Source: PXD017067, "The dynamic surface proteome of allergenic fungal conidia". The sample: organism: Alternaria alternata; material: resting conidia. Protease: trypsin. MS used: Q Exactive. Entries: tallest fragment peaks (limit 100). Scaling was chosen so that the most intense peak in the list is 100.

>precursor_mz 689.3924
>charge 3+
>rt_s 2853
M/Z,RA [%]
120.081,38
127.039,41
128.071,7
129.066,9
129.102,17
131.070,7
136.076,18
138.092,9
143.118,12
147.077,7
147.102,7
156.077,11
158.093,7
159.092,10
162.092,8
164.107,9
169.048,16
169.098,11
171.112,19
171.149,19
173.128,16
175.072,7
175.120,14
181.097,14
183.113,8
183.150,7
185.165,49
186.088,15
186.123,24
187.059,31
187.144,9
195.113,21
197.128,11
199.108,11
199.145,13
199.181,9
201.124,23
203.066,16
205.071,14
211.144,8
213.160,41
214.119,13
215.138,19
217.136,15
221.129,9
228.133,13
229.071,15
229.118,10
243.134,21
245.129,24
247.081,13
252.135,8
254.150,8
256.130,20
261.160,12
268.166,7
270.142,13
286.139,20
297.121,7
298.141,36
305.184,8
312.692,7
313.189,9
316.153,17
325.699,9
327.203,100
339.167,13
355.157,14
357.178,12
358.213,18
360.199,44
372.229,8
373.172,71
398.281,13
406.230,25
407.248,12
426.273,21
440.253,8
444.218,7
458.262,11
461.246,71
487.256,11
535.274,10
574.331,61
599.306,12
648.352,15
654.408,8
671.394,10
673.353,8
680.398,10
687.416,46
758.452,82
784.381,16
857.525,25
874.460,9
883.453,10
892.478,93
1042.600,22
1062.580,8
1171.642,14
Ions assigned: 175.120: y1, 360.199: y4, 461.246: y5, 574.331: y6, 687.416: y7, 758.452: y8, 857.525: y9, 1042.600: y11, 1171.642: y12, 213.160: b2, 327.203: b3, 426.273: b4, 158.093: y1-NH3, 444.218: y5-NH3, 185.165: a2, 186.088: GAG internal, 357.178: PTAS internal, 599.306: PTASLE internal
Plausible peptides:
  VINVPTASLEGQVALITGAGR [0.99]
Precursor mass error: +1.1 ppm
Explained intensity: 34%
Cleavages seen: 12 of 20
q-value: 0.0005
Protein match: NAD(P)-binding protein (AA0117_g7336, A0A177DDN8)
Residues: 2-22
Precursor neutral mass: 2065.155 Da
Residues the ladder does not order: V1-I2, P5-L9, G11-Q12, G18-G20